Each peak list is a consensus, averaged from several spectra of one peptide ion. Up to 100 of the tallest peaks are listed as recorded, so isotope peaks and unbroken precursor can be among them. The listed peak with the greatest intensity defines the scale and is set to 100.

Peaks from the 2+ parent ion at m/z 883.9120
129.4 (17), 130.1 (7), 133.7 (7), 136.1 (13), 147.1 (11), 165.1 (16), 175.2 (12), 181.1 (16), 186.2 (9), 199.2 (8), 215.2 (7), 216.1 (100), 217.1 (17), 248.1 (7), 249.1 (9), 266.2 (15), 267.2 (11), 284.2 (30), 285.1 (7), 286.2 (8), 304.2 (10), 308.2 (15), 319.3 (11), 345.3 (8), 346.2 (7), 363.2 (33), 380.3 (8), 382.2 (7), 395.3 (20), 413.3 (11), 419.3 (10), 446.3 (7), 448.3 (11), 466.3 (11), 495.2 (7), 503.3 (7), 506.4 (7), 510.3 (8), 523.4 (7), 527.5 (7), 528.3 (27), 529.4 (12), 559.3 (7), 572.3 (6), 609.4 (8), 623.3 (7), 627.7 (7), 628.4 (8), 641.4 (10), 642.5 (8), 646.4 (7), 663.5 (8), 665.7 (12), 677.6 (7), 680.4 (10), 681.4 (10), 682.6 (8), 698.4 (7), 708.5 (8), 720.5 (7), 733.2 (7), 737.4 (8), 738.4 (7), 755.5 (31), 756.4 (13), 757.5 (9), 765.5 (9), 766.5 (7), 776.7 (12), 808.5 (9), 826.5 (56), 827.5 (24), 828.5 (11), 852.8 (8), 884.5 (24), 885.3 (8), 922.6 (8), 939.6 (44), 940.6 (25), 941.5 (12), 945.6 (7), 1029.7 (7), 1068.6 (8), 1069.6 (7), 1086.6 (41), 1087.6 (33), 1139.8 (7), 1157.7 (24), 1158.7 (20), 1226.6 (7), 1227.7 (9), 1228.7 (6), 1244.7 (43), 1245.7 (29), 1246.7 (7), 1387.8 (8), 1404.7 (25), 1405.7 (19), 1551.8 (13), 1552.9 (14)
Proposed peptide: SQFC[Carbamidomethyl]SAFLANIDEHK (99%)
PTMs: carbamidomethylation on C4
Theoretical neutral mass: 1765.8094 Da
Matched intensity: 61%
Backbone bonds with an ion: 13 of 14
Fragment matches:
y1-NH3: 130.1
y1: 147.1
b2-NH3: 199.2
b2: 216.1
y2-H2O: 266.2
y2: 284.2
b3-H2O: 345.3
b3: 363.2
y3-H2O: 395.3
y3: 413.3
a4: 495.2
b4-NH3: 506.4
y4-H2O: 510.3
b4: 523.4
y4: 528.3
y4 isotope: 529.4
y5-H2O: 623.3
y5: 641.4
b6-H2O: 663.5
y6-H2O: 737.4
y6: 755.5
y6 isotope: 756.4
y7-H2O: 808.5
y7: 826.5
y7 isotope: 827.5
y8: 939.6
y8 isotope: 940.6
y9-H2O: 1068.6
y9: 1086.6
y9 isotope: 1087.6
y10: 1157.7
y10 isotope: 1158.7
y11-H2O: 1226.6
y11-NH3: 1227.7
y11-NH3 isotope: 1228.7
y11: 1244.7
y11 isotope: 1245.7
y12-NH3: 1387.8
y12: 1404.7
y12 isotope: 1405.7
y13: 1551.8
y13 isotope: 1552.9

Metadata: Sample: Zea mays. Ion dissociation was performed by HCD. MS2 resolution: low (0.5 m/z tolerance).